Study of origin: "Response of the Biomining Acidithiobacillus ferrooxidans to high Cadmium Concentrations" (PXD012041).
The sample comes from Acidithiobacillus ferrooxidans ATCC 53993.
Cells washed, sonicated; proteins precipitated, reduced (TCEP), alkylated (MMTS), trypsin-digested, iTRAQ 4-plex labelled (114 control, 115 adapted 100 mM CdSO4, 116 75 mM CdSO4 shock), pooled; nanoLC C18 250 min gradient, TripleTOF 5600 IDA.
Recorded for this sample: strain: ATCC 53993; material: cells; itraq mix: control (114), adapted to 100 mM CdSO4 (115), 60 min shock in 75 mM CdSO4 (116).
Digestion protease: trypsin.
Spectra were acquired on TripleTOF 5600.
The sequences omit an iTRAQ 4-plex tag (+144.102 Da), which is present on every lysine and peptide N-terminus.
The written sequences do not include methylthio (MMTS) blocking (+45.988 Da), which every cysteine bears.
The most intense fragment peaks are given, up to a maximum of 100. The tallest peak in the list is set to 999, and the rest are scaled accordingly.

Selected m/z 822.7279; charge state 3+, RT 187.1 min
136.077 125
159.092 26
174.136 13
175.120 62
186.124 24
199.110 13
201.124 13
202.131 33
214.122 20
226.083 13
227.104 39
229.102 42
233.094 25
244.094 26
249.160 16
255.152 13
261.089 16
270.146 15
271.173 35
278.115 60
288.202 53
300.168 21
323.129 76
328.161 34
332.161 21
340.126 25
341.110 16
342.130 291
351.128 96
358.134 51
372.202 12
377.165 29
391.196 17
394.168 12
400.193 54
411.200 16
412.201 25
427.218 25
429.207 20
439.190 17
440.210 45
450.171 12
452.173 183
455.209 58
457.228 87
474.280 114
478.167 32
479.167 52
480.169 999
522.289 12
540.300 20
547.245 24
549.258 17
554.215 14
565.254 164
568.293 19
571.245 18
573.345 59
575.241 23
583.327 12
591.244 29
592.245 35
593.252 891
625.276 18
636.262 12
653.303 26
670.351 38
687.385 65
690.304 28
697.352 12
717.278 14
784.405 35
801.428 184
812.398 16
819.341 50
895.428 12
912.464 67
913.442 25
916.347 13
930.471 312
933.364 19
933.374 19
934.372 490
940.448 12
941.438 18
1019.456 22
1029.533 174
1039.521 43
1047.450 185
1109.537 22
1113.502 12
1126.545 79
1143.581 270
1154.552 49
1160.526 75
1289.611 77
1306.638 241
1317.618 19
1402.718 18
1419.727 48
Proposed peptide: GCEIPEDLLYNVENNVWLR
Estimated confidence: 0.99
Modified residues: only the fixed ones
Precursor mass error: -9.0 ppm
Share of listed intensity explained: 80%
Cleavages seen: 18 of 18
Source protein: Glycine cleavage system H protein (gcvH, A0A2W1KMN8)
Taxon: Acidithiobacillus ferrooxidans
Precursor neutral mass: 2465.162 Da
Order not shown by the fragments: none
Ions assigned: imm(Y) (136.077), imm(W) (159.092), a(1) (174.136), y(1) (175.120), b(1) (202.131), y(2)-NH3 (271.173), y(2) (288.202), internal WL (300.168), a(2) (323.129), internal NNV (328.161), b(2) (351.128), internal ENN (358.134), internal LYN (391.196), internal NVW (400.193), a(3) (452.173), internal IPED (455.209), y(7)-NH3 2+ (457.228), y(3) (474.280), b(3) (480.169), a(4) (565.254), internal PEDLL (568.293), y(4) (573.345), b(4)-H2O (575.241), b(4) (593.252), y(5)-NH3 (670.351), y(5) (687.385), b(5) (690.304), y(6)-NH3 (784.405), y(6) (801.428), b(6) (819.341), y(7)-H2O (912.464), y(7)-NH3 (913.442), b(7)-H2O (916.347), y(7) (930.471), b(7) (934.372), a(8) (1019.456), y(8) (1029.533), b(8) (1047.450), y(9)-NH3 (1126.545), y(9) (1143.581), b(9) (1160.526), y(10)-NH3 (1289.611), y(10) (1306.638), y(11)-NH3 (1402.718), y(11) (1419.727)